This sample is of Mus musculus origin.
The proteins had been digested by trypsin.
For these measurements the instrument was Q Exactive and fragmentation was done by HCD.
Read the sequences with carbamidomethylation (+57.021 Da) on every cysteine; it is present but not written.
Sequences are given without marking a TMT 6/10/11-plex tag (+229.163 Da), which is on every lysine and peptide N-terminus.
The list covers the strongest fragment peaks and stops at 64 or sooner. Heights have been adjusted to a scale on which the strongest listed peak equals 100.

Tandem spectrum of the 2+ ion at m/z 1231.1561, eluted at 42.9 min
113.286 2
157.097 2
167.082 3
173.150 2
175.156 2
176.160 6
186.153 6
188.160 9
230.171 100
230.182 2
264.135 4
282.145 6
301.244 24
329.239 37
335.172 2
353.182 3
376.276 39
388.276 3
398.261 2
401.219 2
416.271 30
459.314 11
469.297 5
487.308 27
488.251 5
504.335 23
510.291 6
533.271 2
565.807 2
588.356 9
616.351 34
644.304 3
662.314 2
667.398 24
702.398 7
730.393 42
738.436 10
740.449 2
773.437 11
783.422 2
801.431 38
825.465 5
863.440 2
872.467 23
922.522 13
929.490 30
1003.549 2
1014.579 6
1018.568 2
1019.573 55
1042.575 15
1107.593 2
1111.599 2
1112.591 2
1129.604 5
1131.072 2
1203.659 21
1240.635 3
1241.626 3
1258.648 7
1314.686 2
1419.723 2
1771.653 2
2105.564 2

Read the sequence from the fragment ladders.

The neutral mass calculated from the precursor m/z 1231.1561 and charge 2+ is 2460.298 Da.

We read the y series from the C-terminus, starting from water plus a proton (19.018):
y1 376.276: +357.258 = K(+229.16)
y2 504.335: +128.059 = Q
y3 667.398: +163.063 = Y
y4 738.436: +71.038 = A
y5 825.465: +87.029 = S
y6 922.522: +97.057 = P
y7 1019.573: +97.051 = P
y9 1203.659: +184.086 = possibly P + S (order not shown)
y11 1419.723: +216.064 = possibly D + T, or E + S (order not shown)
Intact peptide (MH+) less the final y ion: 1041.58 = an unassigned stretch

b ladder as read from the N-terminus, with a proton (1.007) as the base:
b1 329.239: +328.232 = V with the terminal +229.16
b2 416.271: +87.032 = S
b3 487.308: +71.037 = A
b4 616.351: +129.043 = E
b5 730.393: +114.042 = N
b6 801.431: +71.038 = A
b7 872.467: +71.036 = A
b8 929.490: +57.023 = G
b9 1042.575: +113.085 = L/I
b10 1129.604: +87.029 = S
b11 1258.648: +129.044 = E

Putting the steps together: VSAENAAGLSE(184.086 Da)PPSAYQK. This is not a full sequence. Any L could be I.

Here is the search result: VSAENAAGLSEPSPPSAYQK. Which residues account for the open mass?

The gap of 184.086 is PS, calculated 184.085.
Calculated mass 2460.290 Da; observed 2460.298 Da.

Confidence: very high, 99%
Labelled peaks: 230.171 (intact tag) | 1019.573 (y7) | 730.393 (b5) | 376.276 (y1) | 801.431 (b6) | 329.239 (b1) | 616.351 (b4) | 929.490 (b8) | 416.271 (b2) | 487.308 (b3) | 301.244 (a1) | 667.398 (y3) | 872.467 (b7) | 504.335 (y2) | 1203.659 (y9) | 1042.575 (b9) | 922.522 (y6) | 459.314 (a3) | 773.437 (a6) | 738.436 (y4) | 588.356 (a4) | 1258.648 (b11) | 702.398 (a5) | 1014.579 (a9) | 282.145 (int PSP) | 1129.604 (b10) | 469.297 (b3-H2O) | 825.465 (y5) | 264.135 (int PSP-H2O) | 1241.626 (b11-NH3) | 353.182 (int PPSA) | 388.276 (a2) | 644.304 (int PPSAYQ) | 1240.635 (b11-H2O) | 398.261 (b2-H2O) | 1419.723 (y11) | 1111.599 (b10-H2O) | 1314.686 (y10-H2O) | 783.422 (b6-H2O)